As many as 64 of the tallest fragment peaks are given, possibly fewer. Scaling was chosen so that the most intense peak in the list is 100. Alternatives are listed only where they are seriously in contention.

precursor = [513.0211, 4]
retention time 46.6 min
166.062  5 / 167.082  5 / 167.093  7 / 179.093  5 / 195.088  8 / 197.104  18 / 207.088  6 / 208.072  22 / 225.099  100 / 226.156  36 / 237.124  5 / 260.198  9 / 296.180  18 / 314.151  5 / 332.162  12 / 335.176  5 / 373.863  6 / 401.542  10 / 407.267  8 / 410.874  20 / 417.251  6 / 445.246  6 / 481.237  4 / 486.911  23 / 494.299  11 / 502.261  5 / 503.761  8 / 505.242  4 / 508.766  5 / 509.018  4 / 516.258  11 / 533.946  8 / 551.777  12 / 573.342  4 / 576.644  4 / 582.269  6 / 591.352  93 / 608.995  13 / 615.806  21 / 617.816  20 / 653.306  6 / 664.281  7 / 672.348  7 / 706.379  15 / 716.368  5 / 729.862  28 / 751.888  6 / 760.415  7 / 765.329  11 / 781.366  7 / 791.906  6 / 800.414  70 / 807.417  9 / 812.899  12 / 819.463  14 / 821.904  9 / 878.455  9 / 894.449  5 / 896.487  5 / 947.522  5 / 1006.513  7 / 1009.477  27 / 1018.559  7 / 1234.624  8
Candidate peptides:
#1 SHPKPAEFHAQLDPSFIK | very strong
Calculated mass: 2048.0480 Da | Error: +3.6 ppm | Share of listed intensity explained: 74% | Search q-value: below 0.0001 | Residues the ladder does not order: S1-H2, E7-F8, I17-K18
Peak annotations:
225.099,b2
591.352,y5
800.414,y14++
226.156,int PK
729.862,b13++
486.911,b13+++
615.806,b11++
410.874,b11+++
197.104,a2
296.180,y5++
706.379,y6
819.463,y7
608.995,y16+++
551.777,b10++
812.899,b15-H2O++
332.162,int PSF
516.258,b9++
494.299,y4
260.198,y2
821.904,b15++
533.946,y14+++
407.267,y3
1018.559,y9
672.348,b12++
445.246,int PSFI
653.306,int PAEFHA
582.269,int PAEFH
751.888,y13++
207.088,b2-H2O
791.906,y14-NH3++
894.449,b8
314.151,int PSF-H2O
947.522,y8
508.766,precursor-NH3++++
716.368,y12++
509.018,precursor-NH3++++ isotope
576.644,y15+++
573.342,y5-H2O

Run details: The biological material was derived from Cricetulus griseus. Conditions of this sample: strain: CHO-K1GS (non-antibody producing); material: cell pellet; medium: CD FortiCHO with 4 mM L-glutamine; treatment: cycloheximide before harvest; dose: 100 µg/ml for 5 min; time: 96 h (exponential phase). Peptides were produced with trypsin as the protease. Peptides were fragmented with HCD and the spectra were recorded on Orbitrap Eclipse.